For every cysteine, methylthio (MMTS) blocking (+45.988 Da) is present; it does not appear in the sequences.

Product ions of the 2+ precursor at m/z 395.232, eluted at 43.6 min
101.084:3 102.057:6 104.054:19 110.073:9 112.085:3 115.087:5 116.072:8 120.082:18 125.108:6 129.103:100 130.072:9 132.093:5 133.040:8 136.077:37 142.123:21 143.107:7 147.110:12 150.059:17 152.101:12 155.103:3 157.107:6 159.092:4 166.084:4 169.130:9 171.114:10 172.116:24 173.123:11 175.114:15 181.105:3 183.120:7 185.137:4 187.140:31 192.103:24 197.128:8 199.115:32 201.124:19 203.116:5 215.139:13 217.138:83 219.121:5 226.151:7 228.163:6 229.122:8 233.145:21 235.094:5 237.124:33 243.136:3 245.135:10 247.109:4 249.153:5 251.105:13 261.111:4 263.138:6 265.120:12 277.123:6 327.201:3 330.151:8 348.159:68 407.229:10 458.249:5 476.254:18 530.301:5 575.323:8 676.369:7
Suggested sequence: LTVKPTM [uncertain, 50%]; else ITVKPTM [uncertain, 50%]
Measured neutral mass: 788.449 Da
Peak identities (first sequence): 348.16 is y3; 104.05 is M immonium; 476.25 is y4; 150.06 is y1; 215.14 is b2; 251.11 is y2; 197.13 is b2-H2O; 330.15 is y3-H2O; 575.32 is y5; 676.37 is y6; 458.25 is y4-H2O; 327.20 is int KPT

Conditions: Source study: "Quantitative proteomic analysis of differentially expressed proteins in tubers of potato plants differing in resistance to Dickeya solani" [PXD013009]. The sample under study is from Solanum tuberosum. Experimental condition: material: tuber tissue. Digestion: trypsin. Instrument used: Q Exactive.